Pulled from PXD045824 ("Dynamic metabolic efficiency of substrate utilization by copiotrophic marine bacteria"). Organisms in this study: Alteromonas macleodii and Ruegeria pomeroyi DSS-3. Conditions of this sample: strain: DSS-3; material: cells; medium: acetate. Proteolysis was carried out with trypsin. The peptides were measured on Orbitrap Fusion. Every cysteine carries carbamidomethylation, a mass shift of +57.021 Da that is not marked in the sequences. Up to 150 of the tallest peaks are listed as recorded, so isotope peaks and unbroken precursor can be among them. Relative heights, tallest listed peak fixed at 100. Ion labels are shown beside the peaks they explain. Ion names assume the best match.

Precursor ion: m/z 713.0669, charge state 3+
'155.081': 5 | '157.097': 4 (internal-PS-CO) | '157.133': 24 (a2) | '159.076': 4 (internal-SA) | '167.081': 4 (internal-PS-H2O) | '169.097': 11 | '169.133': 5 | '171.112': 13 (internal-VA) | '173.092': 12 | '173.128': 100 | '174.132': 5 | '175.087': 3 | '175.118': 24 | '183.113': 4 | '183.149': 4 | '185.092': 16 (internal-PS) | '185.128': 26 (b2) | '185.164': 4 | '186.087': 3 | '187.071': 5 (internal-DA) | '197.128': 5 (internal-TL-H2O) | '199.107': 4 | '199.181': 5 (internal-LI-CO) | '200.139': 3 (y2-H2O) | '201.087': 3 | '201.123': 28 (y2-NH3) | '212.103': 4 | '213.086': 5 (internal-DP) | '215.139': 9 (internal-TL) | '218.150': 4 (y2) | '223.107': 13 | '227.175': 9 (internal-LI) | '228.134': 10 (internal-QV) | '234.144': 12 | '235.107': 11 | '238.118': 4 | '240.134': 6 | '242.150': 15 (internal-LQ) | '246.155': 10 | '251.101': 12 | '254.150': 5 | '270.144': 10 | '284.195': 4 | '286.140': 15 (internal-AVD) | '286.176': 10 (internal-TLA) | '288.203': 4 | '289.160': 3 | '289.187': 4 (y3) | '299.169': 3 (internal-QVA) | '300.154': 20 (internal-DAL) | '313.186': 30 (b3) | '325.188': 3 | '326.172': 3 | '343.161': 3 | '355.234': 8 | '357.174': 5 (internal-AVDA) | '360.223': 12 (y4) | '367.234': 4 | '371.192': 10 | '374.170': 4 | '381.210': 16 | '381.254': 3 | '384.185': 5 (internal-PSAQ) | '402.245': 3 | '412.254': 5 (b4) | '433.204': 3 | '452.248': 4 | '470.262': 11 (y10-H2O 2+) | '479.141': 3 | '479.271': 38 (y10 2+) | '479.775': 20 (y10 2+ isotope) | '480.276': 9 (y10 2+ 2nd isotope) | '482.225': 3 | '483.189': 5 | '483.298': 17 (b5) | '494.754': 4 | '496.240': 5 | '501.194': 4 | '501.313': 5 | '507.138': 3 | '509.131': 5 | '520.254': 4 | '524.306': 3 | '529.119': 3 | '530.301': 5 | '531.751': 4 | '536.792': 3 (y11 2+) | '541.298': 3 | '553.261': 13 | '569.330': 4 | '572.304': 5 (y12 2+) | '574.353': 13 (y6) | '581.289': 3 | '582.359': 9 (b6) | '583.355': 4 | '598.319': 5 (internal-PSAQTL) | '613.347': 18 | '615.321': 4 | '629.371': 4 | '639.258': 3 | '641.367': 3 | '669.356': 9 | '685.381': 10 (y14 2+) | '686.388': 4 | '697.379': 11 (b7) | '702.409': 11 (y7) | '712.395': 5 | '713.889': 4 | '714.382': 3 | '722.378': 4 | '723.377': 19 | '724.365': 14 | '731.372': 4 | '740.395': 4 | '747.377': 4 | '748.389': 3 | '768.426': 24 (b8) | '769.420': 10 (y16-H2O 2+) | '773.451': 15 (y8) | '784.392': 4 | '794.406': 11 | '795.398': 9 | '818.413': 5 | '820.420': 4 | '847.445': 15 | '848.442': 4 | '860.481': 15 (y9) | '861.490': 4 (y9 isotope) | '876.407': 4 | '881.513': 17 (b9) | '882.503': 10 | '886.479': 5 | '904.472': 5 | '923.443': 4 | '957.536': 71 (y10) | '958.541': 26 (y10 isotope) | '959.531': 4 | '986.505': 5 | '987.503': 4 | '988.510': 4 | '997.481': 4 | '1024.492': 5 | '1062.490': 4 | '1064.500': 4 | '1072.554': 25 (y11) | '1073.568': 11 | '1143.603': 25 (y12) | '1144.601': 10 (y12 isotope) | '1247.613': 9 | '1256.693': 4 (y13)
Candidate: ALQVAVDALIADPSAQTLAAAK (prob. 99%)
Modifications: none
Chemical formula: C94H161N25O31
Theoretical neutral mass: 2136.1790 Da
Precursor mass error: -0.1 ppm
Bond coverage: 18 of 21
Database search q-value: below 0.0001
Protein: Lipoprotein, putative (SPO0086, Q5LWP3)
Protein's organism: Ruegeria pomeroyi
Observed mass: 2136.179 Da
Order taken from the database: A1-L2, T17-L18, A21-K22